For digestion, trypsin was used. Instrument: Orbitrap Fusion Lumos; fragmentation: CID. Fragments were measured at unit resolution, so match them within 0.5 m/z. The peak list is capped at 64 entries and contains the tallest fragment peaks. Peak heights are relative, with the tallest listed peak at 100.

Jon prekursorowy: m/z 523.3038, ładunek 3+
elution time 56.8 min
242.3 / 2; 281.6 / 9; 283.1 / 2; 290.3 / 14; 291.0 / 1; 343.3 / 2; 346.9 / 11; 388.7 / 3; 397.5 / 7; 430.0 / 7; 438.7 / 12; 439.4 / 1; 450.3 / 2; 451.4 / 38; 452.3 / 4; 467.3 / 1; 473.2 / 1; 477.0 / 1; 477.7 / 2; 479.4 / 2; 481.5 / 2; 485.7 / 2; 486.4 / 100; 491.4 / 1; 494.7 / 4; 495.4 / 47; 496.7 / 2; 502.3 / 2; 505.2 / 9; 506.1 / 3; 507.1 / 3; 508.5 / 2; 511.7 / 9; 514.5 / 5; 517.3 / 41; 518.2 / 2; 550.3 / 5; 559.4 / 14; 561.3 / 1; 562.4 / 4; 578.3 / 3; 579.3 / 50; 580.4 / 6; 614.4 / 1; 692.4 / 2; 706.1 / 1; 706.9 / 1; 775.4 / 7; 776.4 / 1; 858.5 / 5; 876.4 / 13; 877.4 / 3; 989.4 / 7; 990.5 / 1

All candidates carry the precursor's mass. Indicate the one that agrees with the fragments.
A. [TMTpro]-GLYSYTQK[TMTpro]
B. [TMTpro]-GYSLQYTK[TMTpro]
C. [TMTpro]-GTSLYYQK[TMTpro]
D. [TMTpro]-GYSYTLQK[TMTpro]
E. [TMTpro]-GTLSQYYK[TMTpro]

The answer is D.

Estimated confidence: 0.95
Annotation:
mz,ion
451.4,y(1)+
579.3,y(2)+
290.3,y(2)++
692.4,y(3)+
346.9,y(3)++
397.5,y(4)++
775.4,b(4)+
876.4,b(5)+
438.7,b(5)++
989.4,b(6)+
495.4,b(6)++
559.4,b(7)++
562.4,y(2)-NH3+
858.5,b(5)-H2O+
486.4,b(6)-H2O++
550.3,b(7)-H2O++
517.3,p-H2O+++
452.3,y(1)+ 13C
580.4,y(2)+ 13C
776.4,b(4)+ 13C
877.4,b(5)+ 13C
990.5,b(6)+ 13C